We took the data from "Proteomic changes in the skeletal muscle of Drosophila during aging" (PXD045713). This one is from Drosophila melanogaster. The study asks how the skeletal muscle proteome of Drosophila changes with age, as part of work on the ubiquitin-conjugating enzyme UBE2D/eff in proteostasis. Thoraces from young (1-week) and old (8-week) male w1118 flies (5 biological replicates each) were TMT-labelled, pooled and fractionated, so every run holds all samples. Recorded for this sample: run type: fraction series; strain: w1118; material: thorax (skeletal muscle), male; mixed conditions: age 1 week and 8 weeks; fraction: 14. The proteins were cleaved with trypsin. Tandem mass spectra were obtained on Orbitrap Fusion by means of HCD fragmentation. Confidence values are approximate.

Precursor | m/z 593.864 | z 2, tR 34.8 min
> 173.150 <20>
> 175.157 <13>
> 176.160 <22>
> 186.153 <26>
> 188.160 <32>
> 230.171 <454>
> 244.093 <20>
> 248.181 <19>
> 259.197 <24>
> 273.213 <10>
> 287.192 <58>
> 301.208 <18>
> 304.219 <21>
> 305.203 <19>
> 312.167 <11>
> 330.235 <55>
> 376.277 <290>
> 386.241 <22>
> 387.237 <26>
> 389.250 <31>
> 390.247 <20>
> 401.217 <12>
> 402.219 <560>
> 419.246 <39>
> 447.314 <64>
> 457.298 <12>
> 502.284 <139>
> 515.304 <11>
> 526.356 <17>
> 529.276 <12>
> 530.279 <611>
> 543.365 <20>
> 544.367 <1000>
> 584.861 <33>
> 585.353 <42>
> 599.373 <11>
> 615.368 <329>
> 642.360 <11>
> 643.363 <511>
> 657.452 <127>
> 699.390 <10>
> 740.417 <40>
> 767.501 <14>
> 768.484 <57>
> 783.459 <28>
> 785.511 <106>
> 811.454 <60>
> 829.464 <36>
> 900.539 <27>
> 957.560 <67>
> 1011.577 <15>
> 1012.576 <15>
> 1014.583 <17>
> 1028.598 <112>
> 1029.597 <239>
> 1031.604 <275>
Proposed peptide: (+229.16)-GDQLPAK(+229.16) [99%]
Monoisotopic mass: 1185.7123 Da | Share of listed intensity explained: 78% | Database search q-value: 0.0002 | Organism: Drosophila melanogaster
What each peak is: {"230.171": "whole tag", "244.093": "int(DQ)", "259.197": "a1", "287.192": "b1", "376.277": "y1", "402.219": "b2", "447.314": "y2", "502.284": "a3", "526.356": "y3-H2O", "530.279": "b3", "544.367": "y3", "584.861": "precursor-H2O++", "585.353": "precursor-NH3++", "615.368": "a4", "643.363": "b4", "657.452": "y4", "740.417": "b5", "768.484": "y5-NH3", "783.459": "a6", "785.511": "y5", "811.454": "b6", "900.539": "y6"}